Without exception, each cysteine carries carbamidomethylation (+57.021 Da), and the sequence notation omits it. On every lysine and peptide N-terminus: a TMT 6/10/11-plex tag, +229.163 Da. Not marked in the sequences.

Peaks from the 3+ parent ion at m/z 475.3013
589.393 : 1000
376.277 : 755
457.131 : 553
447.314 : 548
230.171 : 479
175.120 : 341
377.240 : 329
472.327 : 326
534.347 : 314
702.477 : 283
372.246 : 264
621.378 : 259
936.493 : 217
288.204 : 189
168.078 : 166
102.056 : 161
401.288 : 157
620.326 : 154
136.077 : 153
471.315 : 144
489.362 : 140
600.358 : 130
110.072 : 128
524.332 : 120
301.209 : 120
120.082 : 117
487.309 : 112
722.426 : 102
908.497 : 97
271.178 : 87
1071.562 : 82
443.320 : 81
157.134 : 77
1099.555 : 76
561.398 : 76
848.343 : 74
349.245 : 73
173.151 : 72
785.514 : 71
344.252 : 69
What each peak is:
mz,ion
376.277,y1 +K
447.314,y2 +A
534.347,y3 +S
621.378,y4 +S
722.426,y5 +T
524.332,y8++ +VLL
377.240,b1 +F
589.393,b3 +VL
702.477,b4 +L
785.514,b5-H2O
349.245,a1
561.398,a3
120.082,F immonium
230.171,tag ion
Ranked matches: {"FVLLTSSAK": 0.99}
Theoretical neutral mass: 1422.8852 Da | Precursor mass error: -2.2 ppm | Bonds covered: 7 of 8 | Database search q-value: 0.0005 | Protein match: Isoleucine--tRNA ligase (ileS, Q0K7A0) | Taxon: Cupriavidus necator | Measured neutral mass: 1422.882 Da

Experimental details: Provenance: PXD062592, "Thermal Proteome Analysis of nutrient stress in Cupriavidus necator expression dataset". Biological source: Cupriavidus necator H16. Experimental condition: strain: H16; material: cells. The peptides result from digestion with trypsin. MS used: Q Exactive. Note that fragments of known charge are reported as if singly charged.